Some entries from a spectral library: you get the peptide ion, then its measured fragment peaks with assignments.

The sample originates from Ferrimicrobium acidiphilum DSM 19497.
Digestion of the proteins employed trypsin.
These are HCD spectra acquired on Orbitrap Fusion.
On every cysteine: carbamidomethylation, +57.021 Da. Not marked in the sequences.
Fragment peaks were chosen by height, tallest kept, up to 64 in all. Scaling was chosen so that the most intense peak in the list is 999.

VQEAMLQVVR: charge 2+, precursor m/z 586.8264
{117.1017, 113}|{129.1024, 27}|{148.9566, 27}|{155.0809, 28}|{158.0919, 106} y1-NH3|{173.4038, 72}|{175.1182, 79} y1|{186.0875, 75}|{186.6059, 33}|{211.1074, 96} b2-NH3
{228.1338, 245} b2|{242.1143, 77}|{313.1873, 49}|{357.1773, 60} b3|{373.2548, 49} y3|{444.2228, 92}|{469.2393, 37}|{472.3232, 54}|{501.3115, 106} y4|{502.3047, 32}
{528.2885, 135} y9-H2O++|{572.2809, 50}|{600.3868, 95}|{614.3994, 180} y5|{687.4147, 296}|{719.3478, 96}|{745.4404, 197} y6|{786.4563, 46}|{800.4974, 122}|{816.4764, 297} y7
{832.4318, 158}|{887.5328, 285}|{945.5190, 999} y8|{988.5687, 333}|{989.5398, 46}|{1056.5514, 142} y9-NH3|{1069.5889, 66}
Probability correct: 99%